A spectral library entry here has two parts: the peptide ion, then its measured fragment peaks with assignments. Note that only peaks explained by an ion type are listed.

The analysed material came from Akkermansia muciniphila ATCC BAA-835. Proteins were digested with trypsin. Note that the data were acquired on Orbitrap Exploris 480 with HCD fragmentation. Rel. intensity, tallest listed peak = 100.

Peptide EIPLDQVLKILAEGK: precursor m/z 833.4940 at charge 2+
	101.07 | 2.6 <Imm-Q>
	102.06 | 2.5 <a1+>
	129.10 | 18.0 <y1-H2O+>
	130.09 | 1.7 <y1-NH3+>
	147.11 | 3.3 <y1+>
	183.15 | 6.5 <int IP-CO>
	185.13 | 1.8 <int LA>
	186.12 | 1.9 <y2-H2O+>
	204.13 | 9.1 <y2+>
	211.14 | 3.1 <int IP>
	215.14 | 13.4 <a2+>
	225.12 | 1.5 <b2-H2O+>
	243.13 | 5.0 <b2+>
	315.17 | 1.8 <y3-H2O+>
	326.17 | 7.5 <int PLD>
	333.18 | 3.8 <y3+>
	404.22 | 6.0 <y4+>
	454.23 | 5.9 <int PLDQ>
	517.30 | 4.3 <y5+>
	549.85 | 1.9 <y10++>
	553.30 | 5.1 <int PLDQV>
	607.36 | 6.0 <y11++>
	630.38 | 3.2 <y6+>
	663.90 | 3.7 <y12++>
	666.39 | 3.1 <int PLDQVL>
	703.42 | 2.9 <y13-H2O++>
	703.92 | 3.2 <y13-NH3++>
	712.43 | 100.0 <y13++>
	758.48 | 5.1 <y7+>
	768.97 | 2.0 <y14++>
	777.41 | 1.4 <b7-H2O+>
	795.43 | 2.6 <b7+>
	824.49 | 7.6 <precursor-H2O++>
	871.56 | 10.1 <y8+>
	890.49 | 1.4 <b8-H2O+>
	908.50 | 2.2 <b8+>
	1098.69 | 4.0 <y10+>
	1213.72 | 8.0 <y11+>
	1326.79 | 2.6 <y12+>
	1423.86 | 11.5 <y13+>
Chance of being right: 99%

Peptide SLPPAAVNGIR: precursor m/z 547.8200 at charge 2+
	129.11 | 1.6 <Imm-R>
	141.10 | 1.3 <int PA-CO>
	169.10 | 2.0 <int PA>
	173.13 | 12.2 <a2+>
	175.12 | 3.4 <y1+>
	195.11 | 1.4 <int PP>
	201.12 | 6.2 <b2+>
	279.67 | 1.1 <y5++>
	399.23 | 26.3 <y8++>
	447.76 | 100.0 <y9++>
	459.26 | 2.2 <y4+>
	541.31 | 5.6 <y5-NH3+>
	558.34 | 22.1 <y5+>
	629.37 | 6.4 <y6+>
	700.42 | 8.7 <y7+>
	797.46 | 27.9 <y8+>
	894.52 | 11.6 <y9+>
Chance of being right: 99%

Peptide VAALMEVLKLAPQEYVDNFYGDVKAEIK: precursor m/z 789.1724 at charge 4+
	104.05 | 9.7 <Imm-M>
	120.08 | 28.3 <Imm-F>
	129.10 | 60.1 <y1-H2O+>
	130.09 | 9.1 <y1-NH3+>
	136.08 | 63.8 <Imm-Y>
	143.12 | 60.3 <a2+>
	147.11 | 18.8 <y1+>
	157.13 | 15.7 <int AL-CO>
	171.11 | 100.0 <b2+>
	185.13 | 12.3 <int AL>
	226.12 | 21.6 <int PQ>
	235.14 | 24.6 <int YV-CO>
	242.15 | 98.9 <b3+>
	242.19 | 11.1 <y2-H2O+>
	256.17 | 13.7 <int AAL>
	260.20 | 32.1 <y2+>
	261.09 | 18.5 <int ME>
	263.14 | 7.2 <int YV>
	327.24 | 22.6 <a4+>
	355.16 | 30.9 <int PQE>
	355.23 | 19.4 <b4+>
	360.16 | 19.1 <int MEV>
	374.17 | 8.4 <int LME>
	387.20 | 10.4 <int AALM>
	430.25 | 7.4 <y8++>
	460.28 | 19.7 <y4+>
	473.24 | 11.4 <int LMEV>
	486.27 | 7.4 <b5+>
	511.78 | 15.3 <y9++>
	518.22 | 14.0 <int PQEY>
	585.32 | 9.7 <y10++>
	588.37 | 18.7 <y5+>
	615.32 | 18.8 <b6+>
	617.29 | 10.6 <int PQEYV>
	642.34 | 16.7 <y11++>
	672.33 | 30.0 <y17+++>
	687.44 | 19.3 <y6+>
	699.85 | 18.3 <y12++>
	732.32 | 19.1 <int PQEYVD>
	749.39 | 14.6 <y13++>
	802.47 | 8.8 <y7+>
	814.10 | 8.6 <y21+++>
	827.47 | 17.7 <b8+>
	830.92 | 17.2 <y14++>
	859.49 | 67.3 <y8+>
	890.14 | 14.5 <y23+++>
	895.44 | 17.0 <y15++>
	933.82 | 19.2 <y24+++>
	959.48 | 9.0 <y16++>
	971.52 | 9.2 <y25+++>
	999.48 | 11.2 <y17-NH3++>
	1007.99 | 72.3 <y17++>
	1022.55 | 68.3 <y9+>
	1043.51 | 20.2 <y18++>
	1068.66 | 14.6 <b10+>
	1100.05 | 17.1 <y19++>
	1139.69 | 27.2 <b11+>
	1164.11 | 14.9 <y20++>
	1169.62 | 20.4 <y10+>
	1283.66 | 19.2 <y11+>
	1381.66 | 8.3 <y12-NH3+>
	1398.69 | 32.4 <y12+>
	1497.76 | 11.8 <y13+>
Chance of being right: 99%

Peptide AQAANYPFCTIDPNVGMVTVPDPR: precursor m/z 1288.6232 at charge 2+
	175.12 | 4.2 <y1+>
	183.08 | 1.9 <b2-NH3+>
	200.10 | 9.0 <b2+>
	250.12 | 1.6 <int NY-CO>
	257.12 | 4.3 <int AAN>
	271.14 | 9.8 <b3+>
	272.17 | 100.0 <y2+>
	278.11 | 2.9 <int NY>
	342.18 | 4.3 <b4+>
	348.14 | 2.5 <int PFC>
	349.15 | 3.4 <int ANY>
	375.17 | 2.2 <int NYP>
	420.19 | 4.6 <int AANY>
	439.19 | 10.0 <b5-NH3+>
	446.20 | 1.7 <int ANYP>
	449.19 | 2.0 <int PFCT>
	456.22 | 6.2 <b5+>
	484.25 | 15.7 <y4+>
	583.33 | 3.4 <y5+>
	591.29 | 3.9 <a6+>
	601.27 | 2.0 <b6-H2O+>
	602.26 | 10.3 <b6-NH3+>
	619.28 | 18.6 <b6+>
	677.30 | 9.6 <int PFCTID>
	684.37 | 7.8 <y6+>
	783.44 | 4.2 <y7+>
	971.50 | 9.3 <y9+>
	1281.66 | 25.7 <y12+>
	1282.67 | 30.3 <y12+ isotope>
	1396.70 | 6.9 <y13+>
	1397.69 | 11.3 <y13+ isotope>
	1509.77 | 3.0 <y14+>
	1510.77 | 3.2 <y14+ isotope>
	1610.81 | 1.8 <y15+>
	1957.93 | 3.3 <y18+>
Chance of being right: 99%